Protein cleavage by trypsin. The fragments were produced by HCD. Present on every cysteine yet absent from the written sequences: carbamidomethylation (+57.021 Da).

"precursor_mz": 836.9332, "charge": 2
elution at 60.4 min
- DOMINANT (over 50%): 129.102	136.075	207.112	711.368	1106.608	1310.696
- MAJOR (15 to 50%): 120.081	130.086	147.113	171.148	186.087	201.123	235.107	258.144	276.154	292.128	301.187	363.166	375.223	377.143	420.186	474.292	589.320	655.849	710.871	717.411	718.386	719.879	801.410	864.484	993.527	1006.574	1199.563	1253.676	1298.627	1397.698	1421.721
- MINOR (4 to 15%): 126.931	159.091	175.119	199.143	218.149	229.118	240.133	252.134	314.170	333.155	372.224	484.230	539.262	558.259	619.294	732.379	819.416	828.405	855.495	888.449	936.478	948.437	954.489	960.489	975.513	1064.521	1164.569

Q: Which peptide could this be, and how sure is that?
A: AYQGFLEFKDVVEK (99%)

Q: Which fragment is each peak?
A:
120.081	immonium F
129.102	y1-H2O
130.086	y1-NH3
136.075	immonium Y
147.113	y1
171.148	VV-CO internal
186.087	QG internal
199.143	VV internal
201.123	VE-CO internal
207.112	a2
229.118	VE internal
235.107	b2
258.144	y2-H2O
276.154	y2
292.128	YQ internal
314.170	DVV internal
333.155	QGF internal
363.166	b3
375.223	y3
420.186	b4
474.292	y4
589.320	y5
655.849	y11++
710.871	y12-H2O++
711.368	y12-NH3++
717.411	y6
719.879	y12++
801.410	y13++
864.484	y7
975.513	y8-H2O
993.527	y8
1106.608	y9
1199.563	b10
1253.676	y10
1298.627	b11
1310.696	y11
1397.698	b12
1421.721	y12-NH3

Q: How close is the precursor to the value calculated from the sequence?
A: By calculation the m/z is 836.9327, which means an error of +0.6 ppm.

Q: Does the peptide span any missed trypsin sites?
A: Cleavage did not occur after K9; the total is 1.

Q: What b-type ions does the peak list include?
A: b2, b3, b4, b10, b11 and b12.

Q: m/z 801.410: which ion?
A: m/z 801.410 represents y13++, namely the last 13 residues (YQGFLEFKDVVEK), charge 2+.